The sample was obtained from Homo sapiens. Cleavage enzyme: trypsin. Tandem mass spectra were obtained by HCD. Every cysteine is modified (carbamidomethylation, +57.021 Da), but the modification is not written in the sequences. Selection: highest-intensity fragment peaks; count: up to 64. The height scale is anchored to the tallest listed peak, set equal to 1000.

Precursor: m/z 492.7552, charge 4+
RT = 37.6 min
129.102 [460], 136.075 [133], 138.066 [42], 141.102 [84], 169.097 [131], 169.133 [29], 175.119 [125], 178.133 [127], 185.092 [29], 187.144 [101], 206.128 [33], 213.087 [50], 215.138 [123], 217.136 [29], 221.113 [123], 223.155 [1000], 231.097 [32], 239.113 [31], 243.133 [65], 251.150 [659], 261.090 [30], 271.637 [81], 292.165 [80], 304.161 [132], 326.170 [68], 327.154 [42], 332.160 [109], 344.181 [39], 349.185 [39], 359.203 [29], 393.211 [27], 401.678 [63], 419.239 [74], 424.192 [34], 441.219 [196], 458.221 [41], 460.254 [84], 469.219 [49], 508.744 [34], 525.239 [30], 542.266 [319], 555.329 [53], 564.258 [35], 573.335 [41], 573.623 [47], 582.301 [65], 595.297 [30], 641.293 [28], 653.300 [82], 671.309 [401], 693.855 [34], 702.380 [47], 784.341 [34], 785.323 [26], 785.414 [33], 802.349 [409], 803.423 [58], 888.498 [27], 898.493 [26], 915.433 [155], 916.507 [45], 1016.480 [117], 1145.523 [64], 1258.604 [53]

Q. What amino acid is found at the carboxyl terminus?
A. Arginine [R].

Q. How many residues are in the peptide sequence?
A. 16 residues in total.

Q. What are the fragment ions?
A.
175.119 → y1
304.161 → y2
441.219 → y3
221.113 → y3++
542.266 → y4
271.637 → y4++
671.309 → y5
802.349 → y6
401.678 → y6++
915.433 → y7
458.221 → y7++
1016.480 → y8
508.744 → y8++
1145.523 → y9
1258.604 → y10
693.855 → y11++
251.150 → b2
419.239 → b4
582.301 → b5
424.192 → y3-NH3
525.239 → y4-NH3
653.300 → y5-H2O
327.154 → y5-H2O++
784.341 → y6-H2O
785.323 → y6-NH3
564.258 → y9-H2O++
223.155 → a2
141.102 → int. PA-CO
169.097 → int. PA
187.144 → int. TL-CO
213.087 → int. ET-H2O
215.138 → int. TL
231.097 → int. ET
239.113 → int. TH
243.133 → int. LE
261.090 → int. ME
292.165 → int. YK
326.170 → int. LET-H2O
332.160 → int. PAY
344.181 → int. LET
460.254 → int. PAYK
573.335 → int. PAYKL
702.380 → int. PAYKLE
136.075 → immonium Y

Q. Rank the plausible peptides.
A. HIPAYKLETLMETHER, probability 99%

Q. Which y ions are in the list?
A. y1, y2, y3, y4, y5, y6, y7, y8, y9, y10 and y11.

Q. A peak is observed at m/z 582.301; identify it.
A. The peak at m/z 582.301 is assigned to b5, which represents the first 5 residues (HIPAY), charge 1+.

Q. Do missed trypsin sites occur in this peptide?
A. Total missed: 1 (after K6).

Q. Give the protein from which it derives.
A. 3-hydroxy-3-methylglutaryl-coenzyme A reductase (HMGCR, P04035), residues 475 to 490.